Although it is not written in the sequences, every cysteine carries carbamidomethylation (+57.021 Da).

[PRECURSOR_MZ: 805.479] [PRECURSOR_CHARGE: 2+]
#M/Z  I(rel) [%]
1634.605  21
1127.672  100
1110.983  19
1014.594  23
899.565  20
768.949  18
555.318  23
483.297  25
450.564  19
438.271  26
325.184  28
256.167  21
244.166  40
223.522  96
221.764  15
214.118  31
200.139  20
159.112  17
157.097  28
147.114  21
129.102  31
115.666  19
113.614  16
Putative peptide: GVVNILDVASILATPK (high)
PTMs: none
Elemental formula: C73H128N18O22
Explained intensity: 50%
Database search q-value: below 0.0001
Source protein: Putative inosine-5'-monophosphate dehydrogenase (NVIE_023640, A0A060HJ75)
Location: 140-155
Protein's organism: Nitrososphaera viennensis
Measured neutral mass: 1608.943 Da
What each peak is:
a2	129.102
y1	147.114
b2	157.097
internal VN	214.118
y2	244.166
b3	256.167
b5	483.297
y9	899.565
y10	1014.594
y11	1127.672

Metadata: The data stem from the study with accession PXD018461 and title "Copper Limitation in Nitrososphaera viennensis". The sample is from Nitrososphaera viennensis EN76. The sample: strain: EN76; material: cells; treatment: copper limitation (TETA chelator); time: 13 days; extract: TRIzol protein extract. The digest was prepared with trypsin. Data acquired on Q Exactive Plus. Processing: isotope clusters collapsed and converted to charge 1; other peaks left as measured.